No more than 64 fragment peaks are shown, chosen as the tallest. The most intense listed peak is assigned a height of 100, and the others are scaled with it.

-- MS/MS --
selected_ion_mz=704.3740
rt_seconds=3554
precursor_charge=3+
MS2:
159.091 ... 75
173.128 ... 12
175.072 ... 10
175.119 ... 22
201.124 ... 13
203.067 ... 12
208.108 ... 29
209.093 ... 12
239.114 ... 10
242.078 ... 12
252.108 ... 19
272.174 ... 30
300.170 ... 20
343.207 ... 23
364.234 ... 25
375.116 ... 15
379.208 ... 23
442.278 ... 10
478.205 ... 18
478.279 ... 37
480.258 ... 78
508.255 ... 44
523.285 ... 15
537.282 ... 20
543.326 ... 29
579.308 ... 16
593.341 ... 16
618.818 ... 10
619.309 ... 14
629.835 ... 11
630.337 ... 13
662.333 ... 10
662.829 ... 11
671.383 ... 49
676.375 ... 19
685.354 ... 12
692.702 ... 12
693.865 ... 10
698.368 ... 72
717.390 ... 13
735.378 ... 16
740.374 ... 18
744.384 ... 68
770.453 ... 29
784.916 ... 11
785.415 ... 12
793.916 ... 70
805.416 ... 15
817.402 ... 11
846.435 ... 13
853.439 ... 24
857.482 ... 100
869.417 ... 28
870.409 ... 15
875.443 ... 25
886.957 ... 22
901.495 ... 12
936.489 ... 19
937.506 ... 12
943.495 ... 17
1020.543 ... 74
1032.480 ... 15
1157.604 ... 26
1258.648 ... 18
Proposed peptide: QPLWVTQTHYSVQTVAPR
ID confidence: near certain, 99%
Could also be: none found
Modifications: none
Molecular formula: C96H147N27O27
Theoretical neutral mass: 2110.0960 Da
Mass error: +2.0 ppm
Matched intensity: 67%
Backbone bonds with an ion: 16 of 17
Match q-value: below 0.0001
Order not fixed by the main ion series: Q1-P2
Annotation:
  159.091 imm W
  173.128 int VT-CO
  175.119 y1
  201.124 int VT
  208.108 b2-H2O
  209.093 b2-NH3
  239.114 int TH
  272.174 y2
  300.170 int LW
  343.207 y3
  442.278 y4
  508.255 b4-NH3
  537.282 b9-H2O++
  543.326 y5
  579.308 y10++
  618.818 b10-H2O++
  619.309 b10-NH3++
  629.835 y11++
  630.337 y11++ isotope
  662.333 b11-H2O++
  662.829 b11-NH3++
  671.383 y6
  685.354 y12-NH3++
  693.865 y12++
  698.368 precursor-H2O+++
  735.378 y13-H2O++
  744.384 y13++
  770.453 y7
  784.916 y14-H2O++
  785.415 y14-NH3++
  793.916 y14++
  857.482 y8
  886.957 y15++
  936.489 b8-H2O
  943.495 y16++
  1020.543 y9
  1157.604 y10
  1258.648 y11

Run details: Organism of origin: Nasonia vitripennis. The digesting enzyme was trypsin. The experiment used Q Exactive HF as its mass spectrometer.